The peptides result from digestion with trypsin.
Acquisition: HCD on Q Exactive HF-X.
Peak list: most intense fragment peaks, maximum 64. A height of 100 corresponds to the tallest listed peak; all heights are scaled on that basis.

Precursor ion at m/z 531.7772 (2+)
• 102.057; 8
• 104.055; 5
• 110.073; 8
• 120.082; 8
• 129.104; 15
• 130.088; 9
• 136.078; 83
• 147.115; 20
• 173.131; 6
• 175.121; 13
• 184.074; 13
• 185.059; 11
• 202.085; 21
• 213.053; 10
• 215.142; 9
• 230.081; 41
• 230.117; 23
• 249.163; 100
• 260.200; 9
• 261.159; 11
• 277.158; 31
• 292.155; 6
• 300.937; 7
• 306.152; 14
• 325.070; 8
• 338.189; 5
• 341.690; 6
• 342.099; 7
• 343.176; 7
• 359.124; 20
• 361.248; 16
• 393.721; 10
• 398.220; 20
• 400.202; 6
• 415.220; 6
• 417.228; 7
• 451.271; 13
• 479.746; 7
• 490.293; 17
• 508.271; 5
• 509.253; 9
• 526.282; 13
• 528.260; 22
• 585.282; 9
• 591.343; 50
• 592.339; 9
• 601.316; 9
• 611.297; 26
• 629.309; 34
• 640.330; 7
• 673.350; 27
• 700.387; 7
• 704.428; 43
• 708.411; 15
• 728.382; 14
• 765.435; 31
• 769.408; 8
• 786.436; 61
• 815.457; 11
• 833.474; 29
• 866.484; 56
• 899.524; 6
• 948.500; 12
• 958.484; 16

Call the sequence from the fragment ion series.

From precursor m/z 531.7772 and charge 2+, the neutral mass comes to 1061.540 Da.

y ladder, starting at 19.018 for water plus a proton, read from the C-terminus:
y1 147.115: +128.097 = K
y2 260.200: +113.085 = L/I
y3 361.248: +101.048 = T
y4 490.293: +129.045 = E
y5 591.343: +101.050 = T
y6 704.428: +113.085 = L/I
y7 833.474: +129.046 = E
y8 948.500: +115.026 = D
The last y ion falls 114.05 short of MH+, which corresponds to N

The b ions, taken from the N-terminus, build up from a proton (1.007):
b2 230.081: +229.074 = maybe D + N; order not shown
b3 359.124: +129.043 = E

The matched sequence, NDELTETLK, has a theoretical mass of 1061.524 Da. The steps do not tell L from I, so the letters chosen there are not shown by the ladders.

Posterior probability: 99%
What each peak is:
102.057 → imm(E)
129.104 → y1-H2O
130.088 → y1-NH3
147.115 → y1
202.085 → a2
213.053 → b2-NH3
230.081 → b2
260.200 → y2
342.099 → b3-NH3
359.124 → b3
361.248 → y3
490.293 → y4
591.343 → y5
704.428 → y6
815.457 → y7-H2O
833.474 → y7
948.500 → y8
Likely also present: RADGQTVTGGSILYR [z=3] - y1 175.121, y2 338.189, b3 343.176, b4 400.202, y3 451.271, b5 528.260, b6 629.309, y6 708.411, b7 728.382, y7 765.435, y8 866.484